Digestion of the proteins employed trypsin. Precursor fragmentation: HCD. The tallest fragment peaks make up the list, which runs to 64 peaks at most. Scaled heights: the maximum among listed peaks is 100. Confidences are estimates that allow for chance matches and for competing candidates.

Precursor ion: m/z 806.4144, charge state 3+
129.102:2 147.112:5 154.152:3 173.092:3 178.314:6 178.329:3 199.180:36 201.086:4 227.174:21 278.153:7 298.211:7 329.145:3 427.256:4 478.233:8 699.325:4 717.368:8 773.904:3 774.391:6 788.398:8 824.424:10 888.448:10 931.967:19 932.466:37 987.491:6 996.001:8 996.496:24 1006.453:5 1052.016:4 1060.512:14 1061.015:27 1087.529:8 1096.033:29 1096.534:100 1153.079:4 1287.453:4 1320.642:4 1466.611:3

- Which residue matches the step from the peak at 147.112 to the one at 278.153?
  Gap of 131.041 observed, consistent with residue mass 131.040 for methionine (M).

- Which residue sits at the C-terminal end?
  Lysine, K.

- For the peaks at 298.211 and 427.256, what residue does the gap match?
  Difference 129.045, in line with glutamate (E) (residue mass 129.043).

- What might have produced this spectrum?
  LIAEQSQTLLASRPSSAADAEMK
Conf.: confident

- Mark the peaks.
  129.102 y1-H2O, 147.112 y1, 173.092 internal-AE-CO, 199.180 a2, 201.086 internal-AE, 227.174 b2, 278.153 y2, 298.211 b3, 329.145 internal-AEQ, 427.256 b4, 478.233 y4, 717.368 y14^2+, 773.904 y15^2+, 824.424 y16^2+, 888.448 y17^2+, 931.967 y18^2+, 932.466 y18^2+ isotope, 987.491 y19-NH3^2+, 996.001 y19^2+, 1006.453 y10, 1052.016 y20-NH3^2+, 1060.512 y20^2+, 1061.015 y20^2+ isotope, 1087.529 y21-NH3^2+, 1096.033 y21^2+, 1320.642 y13

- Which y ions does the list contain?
  y1, y2, y4, y10, y13, y14, y15, y16, y17, y18, y19, y20 and y21.

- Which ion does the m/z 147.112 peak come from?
  The ion observed at m/z 147.112 is y1. It represents the last residue (K), charge 1+.